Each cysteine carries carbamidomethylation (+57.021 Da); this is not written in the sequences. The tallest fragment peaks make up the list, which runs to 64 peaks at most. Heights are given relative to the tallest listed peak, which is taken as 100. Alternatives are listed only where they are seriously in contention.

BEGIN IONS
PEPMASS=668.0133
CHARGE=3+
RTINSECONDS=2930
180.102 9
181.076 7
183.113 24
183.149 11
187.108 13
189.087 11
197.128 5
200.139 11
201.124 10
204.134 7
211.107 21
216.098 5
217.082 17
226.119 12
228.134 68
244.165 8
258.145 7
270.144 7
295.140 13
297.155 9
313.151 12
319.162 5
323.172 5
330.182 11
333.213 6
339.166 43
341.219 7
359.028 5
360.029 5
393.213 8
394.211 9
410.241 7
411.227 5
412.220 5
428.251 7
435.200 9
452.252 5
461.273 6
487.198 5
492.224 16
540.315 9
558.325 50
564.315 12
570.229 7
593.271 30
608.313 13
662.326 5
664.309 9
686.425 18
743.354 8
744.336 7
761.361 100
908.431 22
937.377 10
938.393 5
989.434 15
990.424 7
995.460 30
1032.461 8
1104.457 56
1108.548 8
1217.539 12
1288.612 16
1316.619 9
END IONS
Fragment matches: y(3) = 333.213; y(5) = 461.273; y(6) = 558.325; y(7) = 686.425; b(2) = 197.128; b(10) = 1104.457; b(11) = 1217.539; b(12) = 1316.619; y(6)-H2O = 540.315; a(12) = 1288.612
Proposed sequence: PVQMQQPGAELVKPGASVK plus a potassium ion in place of a proton (+37.956 Da), site not determined, probability 40%

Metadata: Digestion enzyme: trypsin. Instrument: Q Exactive; fragmentation: HCD.